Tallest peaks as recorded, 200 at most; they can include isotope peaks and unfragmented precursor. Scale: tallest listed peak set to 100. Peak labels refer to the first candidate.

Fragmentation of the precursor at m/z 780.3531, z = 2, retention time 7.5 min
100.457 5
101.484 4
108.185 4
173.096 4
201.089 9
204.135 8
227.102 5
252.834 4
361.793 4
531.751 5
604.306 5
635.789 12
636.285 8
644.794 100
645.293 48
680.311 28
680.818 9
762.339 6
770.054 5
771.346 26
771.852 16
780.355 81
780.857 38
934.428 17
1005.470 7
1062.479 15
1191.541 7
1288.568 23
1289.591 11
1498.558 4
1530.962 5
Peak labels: 204.135 y2 +GK, 604.306 y5 +ERD, 934.428 y9, 1005.470 y10 +A, 1062.479 y11 +G, 531.751 y11++, 1191.541 y12 +E, 1288.568 y13 +P, 644.794 y13++, 680.311 y14++ +A, 201.089 b2 +EA, 635.789 y13-H2O++, 173.096 a2, 771.346 p-H2O++, 780.355 p++, 227.102 int PE, 645.293 y13++ iso1, 680.818 y14++ iso1, 771.852 p-H2O++ iso1, 780.857 p++ iso1
Putative peptide: EAAPEGAGSGEERDGK
Confidence in the match: 99%
Formula: C61H98N20O28; Theoretical neutral mass: 1558.6859 Da; Mass error: +3.7 ppm; Source protein: ATP-dependent Clp protease ATP-binding subunit ClpA (clpA, A0A4P6HKV8); Observed mass: 1558.692 Da

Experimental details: Digestion of the proteins employed trypsin. Precursors were fragmented using HCD; instrument: Orbitrap Exploris 480.